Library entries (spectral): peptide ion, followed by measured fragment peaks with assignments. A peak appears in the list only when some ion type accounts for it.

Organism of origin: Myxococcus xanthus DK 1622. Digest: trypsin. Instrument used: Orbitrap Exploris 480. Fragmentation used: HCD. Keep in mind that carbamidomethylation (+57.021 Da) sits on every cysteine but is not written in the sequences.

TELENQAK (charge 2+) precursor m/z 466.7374
314.146	3	internal-NQA
326.174	1	b3-H2O
328.199	2	y3-H2O
329.182	4	y3-NH3
344.182	3	b3
346.209	4	y3
351.693	4	y6 2+
357.176	3	internal-LEN
443.225	3	y4-NH3
457.733	3	precursor-H2O 2+
460.252	20	y4
485.236	4	internal-LENQ
571.284	6	y5-H2O
589.294	33	y5
684.371	1	y6-H2O
685.353	4	y6-NH3
702.379	100	y6
813.411	5	y7-H2O
831.421	12	y7
Est. probability: 99%